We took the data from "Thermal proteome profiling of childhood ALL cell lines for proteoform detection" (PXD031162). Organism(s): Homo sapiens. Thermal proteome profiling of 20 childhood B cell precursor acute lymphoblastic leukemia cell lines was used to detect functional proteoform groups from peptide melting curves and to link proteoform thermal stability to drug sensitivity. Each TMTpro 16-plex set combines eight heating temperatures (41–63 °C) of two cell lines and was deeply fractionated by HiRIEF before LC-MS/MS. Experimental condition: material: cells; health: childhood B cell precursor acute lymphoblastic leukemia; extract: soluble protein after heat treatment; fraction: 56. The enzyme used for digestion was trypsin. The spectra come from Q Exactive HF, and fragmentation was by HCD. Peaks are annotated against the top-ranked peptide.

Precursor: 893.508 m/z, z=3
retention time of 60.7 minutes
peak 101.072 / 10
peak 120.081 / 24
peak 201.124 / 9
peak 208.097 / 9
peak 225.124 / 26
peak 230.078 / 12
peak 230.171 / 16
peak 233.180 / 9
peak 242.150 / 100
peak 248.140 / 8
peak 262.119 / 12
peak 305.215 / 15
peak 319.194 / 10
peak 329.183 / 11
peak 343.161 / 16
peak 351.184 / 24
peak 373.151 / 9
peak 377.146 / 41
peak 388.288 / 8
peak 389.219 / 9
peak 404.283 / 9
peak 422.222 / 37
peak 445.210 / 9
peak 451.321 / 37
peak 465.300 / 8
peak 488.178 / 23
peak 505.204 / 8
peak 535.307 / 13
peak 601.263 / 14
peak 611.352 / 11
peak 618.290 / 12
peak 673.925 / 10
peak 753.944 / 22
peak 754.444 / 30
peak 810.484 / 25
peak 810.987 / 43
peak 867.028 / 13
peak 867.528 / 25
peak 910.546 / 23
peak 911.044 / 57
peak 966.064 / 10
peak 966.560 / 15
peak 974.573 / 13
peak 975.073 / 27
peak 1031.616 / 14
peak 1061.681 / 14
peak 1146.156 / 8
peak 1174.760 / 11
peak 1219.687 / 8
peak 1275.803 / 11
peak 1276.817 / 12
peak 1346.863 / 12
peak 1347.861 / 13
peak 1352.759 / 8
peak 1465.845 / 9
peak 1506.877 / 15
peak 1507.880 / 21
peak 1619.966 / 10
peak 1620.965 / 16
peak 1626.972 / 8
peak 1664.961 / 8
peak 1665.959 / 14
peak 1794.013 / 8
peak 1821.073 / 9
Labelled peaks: 451.32 y1, 1061.68 y6, 1174.76 y7, 1275.80 y8, 673.93 y9^2, 1506.88 y10, 753.94 y10^2, 1619.97 y11, 810.48 y11^2, 867.03 y12^2, 910.55 y13^2, 974.57 y14^2, 242.15 b2, 389.22 b3, 618.29 b5, 966.06 y14-NH3^2, 225.12 b2-NH3, 601.26 b5-NH3, 329.18 internal LQS, 343.16 internal NDL, 377.15 internal FND, 505.20 internal QFND, 101.07 immonium Q, 120.08 immonium F, 305.22 whole tag, 754.44 y10^2 iso1, 810.99 y11^2 iso1, 867.53 y12^2 iso1, 966.56 y14-NH3^2 iso1, 975.07 y14^2 iso1, 1276.82 y8 iso1, 1507.88 y10 iso1, 1620.97 y11 iso1
Putative peptide: IQFNDLQSLLC[Carbamidomethyl]ATLQNVLRK[TMTpro] (prob. 0.99)
Modified residues: carbamidomethylation on C11 and a TMTpro tag on K20
Molecular formula: C112[13C]7H201N31[15N]2O34S
Intensity explained: 63%
Bond coverage: 13 of 19
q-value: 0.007
Source protein: Importin subunit beta-1 (KPNB1, Q14974)
Residues: 575-594
Organism: Homo sapiens
Measured neutral mass: 2677.502 Da